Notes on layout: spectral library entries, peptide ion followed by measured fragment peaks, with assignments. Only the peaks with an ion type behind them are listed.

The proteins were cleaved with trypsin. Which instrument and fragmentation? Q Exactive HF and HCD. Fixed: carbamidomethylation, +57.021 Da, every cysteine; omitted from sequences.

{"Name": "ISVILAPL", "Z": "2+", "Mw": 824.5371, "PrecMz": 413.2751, "masses": [132.102, 141.102, 157.133, 159.112, 169.097, 173.128, 183.112, 185.128, 185.165, 187.107, 199.180, 201.123, 213.159, 227.175, 229.154, 282.180, 298.212, 300.191, 326.244, 395.265, 397.282, 508.348, 526.358], "heights": [1.7, 3.0, 2.5, 2.3, 3.7, 5.8, 2.7, 4.9, 3.8, 6.2, 4.1, 6.5, 5.3, 9.8, 100.0, 21.6, 7.1, 25.1, 3.2, 8.7, 1.3, 1.1, 1.4], "ion": ["y1", "internal AP-CO", "internal LA-CO", "internal SV-CO", "internal AP", "a2", "b2-H2O", "internal LA", "internal VI-CO", "internal SV", "internal IL-CO", "b2", "internal VI", "internal IL", "y2", "b3-H2O", "internal ILA", "b3", "internal VIL", "b4-H2O", "internal VILA", "b5-H2O", "b5"]}
ID confidence: very high, 98%

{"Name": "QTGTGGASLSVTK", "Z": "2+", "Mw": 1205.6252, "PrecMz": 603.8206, "masses": [101.071, 129.102, 130.087, 131.081, 141.066, 147.113, 159.076, 202.118, 212.103, 213.088, 216.098, 230.113, 230.151, 248.162, 434.257, 594.819, 634.376, 705.401, 762.434, 819.458, 842.407, 959.505, 977.515], "heights": [38.7, 38.5, 41.0, 57.5, 20.1, 100.0, 18.4, 26.1, 36.0, 27.9, 15.3, 25.4, 19.3, 86.5, 31.6, 98.9, 26.6, 22.9, 32.5, 92.3, 17.8, 30.7, 36.2], "ion": ["a1", "y1-H2O", "y1-NH3", "internal TG-CO", "internal TG-H2O", "y1", "internal TG", "a2", "b2-H2O", "b2-NH3", "internal GTG", "b2", "y2-H2O", "y2", "y4", "p-H2O²⁺", "y6", "y7", "y8", "y9", "b10-H2O", "y11-H2O", "y11"]}
ID confidence: very high, 99%

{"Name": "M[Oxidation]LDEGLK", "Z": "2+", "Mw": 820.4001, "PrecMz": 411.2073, "masses": [102.056, 129.103, 130.087, 147.113, 197.129, 233.132, 260.196, 261.126, 302.099, 317.218, 379.209, 428.246, 446.261, 561.292, 674.369], "heights": [31.2, 90.8, 77.9, 100.0, 59.5, 57.8, 16.7, 14.6, 25.5, 28.8, 87.9, 9.9, 20.8, 51.9, 21.8], "ion": ["Imm-E", "y1-H2O", "y1-NH3", "y1", "b2-CH4SO", "a2", "y2", "b2", "internal DEG", "y3", "p-CH4SO²⁺", "y4-H2O", "y4", "y5", "y6"]}
ID confidence: very high, 99%